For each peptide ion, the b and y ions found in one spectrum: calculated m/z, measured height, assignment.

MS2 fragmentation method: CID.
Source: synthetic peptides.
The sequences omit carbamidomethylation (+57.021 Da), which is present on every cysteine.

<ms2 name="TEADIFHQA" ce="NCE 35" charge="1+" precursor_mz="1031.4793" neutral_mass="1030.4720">
<mass>302.135 355.172 417.162 502.241 530.246 615.325 677.314 730.352 801.389 814.373 930.432 942.432</mass>
<int>0.01 0.14 0.02 0.14 0.02 0.14 0.05 0.04 0.15 0.57 0.01 1.00</int>
<ion>"b3" "y3" "b4" "y4" "b5" "y5" "b6" "y6" "y7" "b7" "y8" "b8"</ion>
</ms2>

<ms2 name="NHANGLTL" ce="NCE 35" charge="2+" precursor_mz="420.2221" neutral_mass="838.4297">
<mass>132.102 219.098 233.150 252.109 304.151 323.146 346.234 354.675 363.201 437.189 494.211 517.298 588.335 607.295 708.342 725.394</mass>
<int>0.22 0.02 0.74 0.02 0.01 0.01 0.20 0.46 0.07 0.04 0.02 0.01 0.01 1.00 0.96 0.01</int>
<ion>"y1" "b4^2+" "y2" "b2" "b6^2+" "b3" "y3" "b7^2+" "y7^2+" "b4" "b5" "y5" "y6" "b6" "b7" "y7"</ion>
</ms2>

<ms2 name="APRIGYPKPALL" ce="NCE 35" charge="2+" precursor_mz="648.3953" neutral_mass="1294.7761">
<mass>245.186 316.223 325.198 378.214 401.247 413.276 429.758 438.282 442.261 486.300 490.787 495.304 526.306 541.371 564.350 582.848 638.424 658.367 755.420 801.487 858.508 883.515 971.592 980.568 1051.605 1127.693 1164.689 1224.746</mass>
<int>0.07 0.01 0.07 0.01 0.01 0.35 0.01 0.14 0.04 0.01 0.10 0.11 0.22 0.02 0.05 0.71 0.19 0.62 0.06 0.02 0.02 1.00 0.03 0.01 0.02 0.01 0.01 0.01</int>
<ion>"y2" "y3" "b3" "b7^2+" "y7^2+" "y4" "y8^2+" "b4" "b8^2+" "y9^2+" "b9^2+" "b5" "b10^2+" "y5" "y10^2+" "b11^2+" "y6" "b6" "b7" "y7" "y8" "b8" "y9" "b9" "b10" "y10" "b11" "y11"</ion>
</ms2>

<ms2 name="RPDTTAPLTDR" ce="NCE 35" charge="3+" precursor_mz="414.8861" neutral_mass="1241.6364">
<mass>127.584 175.119 185.098 196.100 235.622 254.161 286.145 290.146 301.169 321.664 336.687 369.188 370.190 387.211 391.194 426.732 470.236 477.256 495.249 504.278 571.283 601.330 642.321 672.367 739.373 773.415 852.457</mass>
<int>0.01 0.01 0.01 0.01 0.01 0.01 0.01 0.02 1.00 0.16 0.06 0.01 0.08 0.07 0.07 0.02 0.01 0.02 0.01 0.04 0.05 0.24 0.40 0.01 0.01 0.01 0.01</int>
<ion>"b2^2+" "y1" "b3^2+" "y3^2+" "b4^2+" "b2" "b5^2+" "y2" "y5^2+" "b6^2+" "y6^2+" "b3" "b7^2+" "y7^2+" "y3" "b8^2+" "b4" "b9^2+" "y9^2+" "y4" "b5" "y5" "b6" "y6" "b7" "y7" "b8"</ion>
</ms2>

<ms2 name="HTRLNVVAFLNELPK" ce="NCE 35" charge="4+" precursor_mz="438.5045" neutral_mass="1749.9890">
<mass>120.061 132.410 147.113 170.105 179.128 198.111 208.119 239.114 241.142 244.166 274.164 297.843 300.671 311.675 346.866 357.213 357.250 361.209 384.561 395.215 422.575 430.747 446.262 465.589 486.292 503.284 508.299 519.796 535.635 538.651 565.334 576.338 600.335 622.342 622.356 633.359 697.881 713.419 721.410 754.423 820.479 860.488 891.516 931.525 1038.584</mass>
<int>0.01 0.01 0.01 0.01 0.01 0.01 0.01 0.01 0.01 0.09 0.01 0.01 0.07 0.01 0.02 0.14 0.14 0.04 0.17 0.02 0.08 0.03 0.25 0.10 0.09 0.05 0.01 1.00 0.03 0.01 0.06 0.22 0.27 0.01 0.01 0.06 0.05 0.02 0.01 0.01 0.01 0.01 0.01 0.01 0.01</int>
<ion>"b2^2+" "b3^3+" "y1" "b4^3+" "y3^2+" "b3^2+" "b5^3+" "b2" "b6^3+" "y2" "b7^3+" "b8^3+" "y5^2+" "b5^2+" "b9^3+" "y6^2+" "y3" "b6^2+" "b10^3+" "b3" "b11^3+" "y7^2+" "b8^2+" "b12^3+" "y4" "b13^3+" "b4" "b9^2+" "b14^3+" "y14^3+" "y10^2+" "b10^2+" "y5" "b5" "y11^2+" "b11^2+" "b12^2+" "y6" "b6" "b13^2+" "b7" "y7" "b8" "y8" "b9"</ion>
</ms2>

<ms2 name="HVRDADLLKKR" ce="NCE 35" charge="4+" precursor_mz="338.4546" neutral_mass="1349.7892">
<mass>119.071 152.111 170.092 175.119 182.136 197.121 216.158 219.831 232.114 237.135 254.635 258.173 272.700 281.852 290.154 303.214 307.503 320.194 329.242 347.667 372.228 386.756 392.900 393.236 404.209 405.251 422.274 431.309 460.751 479.788 508.263 544.393 557.838 579.300 694.327 807.411 920.495</mass>
<int>0.01 0.01 0.01 0.25 0.01 0.02 0.04 0.01 0.02 0.01 0.08 0.03 0.05 0.02 0.06 0.22 0.10 0.25 1.00 0.55 0.07 0.08 0.21 0.21 0.30 0.18 0.06 0.19 0.07 0.02 0.01 0.02 0.03 0.01 0.01 0.01 0.01</int>
<ion>"b2^2+" "y2^2+" "b4^3+" "y1" "y4^3+" "b3^2+" "y3^2+" "y5^3+" "b6^3+" "b2" "b4^2+" "y6^3+" "y4^2+" "y7^3+" "b5^2+" "y2" "b8^3+" "y8^3+" "y5^2+" "b6^2+" "y9^3+" "y6^2+" "b10^3+" "b3" "b7^2+" "y10^3+" "y7^2+" "y3" "b8^2+" "y8^2+" "b4" "y4" "y9^2+" "b5" "b6" "b7" "b8"</ion>
</ms2>

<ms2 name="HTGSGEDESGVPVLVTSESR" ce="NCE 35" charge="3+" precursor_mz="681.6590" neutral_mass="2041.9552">
<mass>220.598 262.151 285.119 290.140 296.135 339.674 383.167 391.194 396.217 407.154 440.189 450.670 478.226 479.181 494.277 528.715 543.811 569.231 572.322 577.241 579.273 615.838 626.776 678.342 732.852 737.873 783.376 791.426 813.301 826.892 874.421 890.494 891.413 900.333 902.932 957.354 987.547 1056.423 1086.615 1143.637 1252.544</mass>
<int>0.02 0.12 0.01 0.01 0.02 0.01 0.03 0.11 0.01 0.01 0.01 0.02 0.25 0.14 1.00 0.93 0.07 0.03 0.02 0.04 0.25 0.05 0.21 0.01 0.19 0.01 0.37 0.15 0.03 0.22 0.02 0.03 0.14 0.05 0.02 0.26 0.94 0.62 0.01 0.01 0.02</int>
<ion>"b5^2+" "y2" "b6^2+" "y5^2+" "b3" "y6^2+" "b4" "y3" "y7^2+" "b8^2+" "b5" "b9^2+" "y4" "b10^2+" "y9^2+" "b11^2+" "y10^2+" "b6" "y11^2+" "b12^2+" "y5" "y12^2+" "b13^2+" "y6" "b15^2+" "y14^2+" "b16^2+" "y7" "b8" "b17^2+" "y17^2+" "y8" "b18^2+" "b9" "y18^2+" "b10" "y9" "b11" "y10" "y11" "b13"</ion>
</ms2>